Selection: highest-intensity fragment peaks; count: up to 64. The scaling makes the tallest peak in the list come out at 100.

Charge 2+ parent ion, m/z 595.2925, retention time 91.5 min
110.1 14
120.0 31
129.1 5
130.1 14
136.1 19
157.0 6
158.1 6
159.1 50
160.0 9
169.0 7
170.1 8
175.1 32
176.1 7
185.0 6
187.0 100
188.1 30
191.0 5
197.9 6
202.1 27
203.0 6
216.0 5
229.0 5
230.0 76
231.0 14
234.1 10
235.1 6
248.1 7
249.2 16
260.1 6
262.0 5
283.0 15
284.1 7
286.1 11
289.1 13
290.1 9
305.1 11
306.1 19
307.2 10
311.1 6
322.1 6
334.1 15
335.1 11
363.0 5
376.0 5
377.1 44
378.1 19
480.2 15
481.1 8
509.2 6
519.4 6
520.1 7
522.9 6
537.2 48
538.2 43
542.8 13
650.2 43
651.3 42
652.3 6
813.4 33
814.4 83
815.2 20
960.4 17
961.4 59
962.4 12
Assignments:
y1 +R 175.1
y2 +F 322.1
y4 +SA 480.2
y5 +G 537.2
y6 +I 650.2
y7 +Y 813.4
y8 +F 960.4
b1 +[Carbamyl]-W 230.0
b2 +F 377.1
y1-H2O 157.0
y1-NH3 158.1
y2-NH3 305.1
y5-H2O^2 260.1
a1 202.1
imm. F 120.0
imm. Y 136.1
imm. W 159.1
Peptide: [Carbamyl]-WFYIGSAFR (confidence 90%)
Mods: carbamylation on the N-terminus | Cleavages seen: 7 of 8 | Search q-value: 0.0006 | Measured neutral mass: 1188.570 Da

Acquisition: Digested with trypsin. Fragmentation was carried out by HCD. Fragment masses are of low resolution, good to about 0.5 m/z.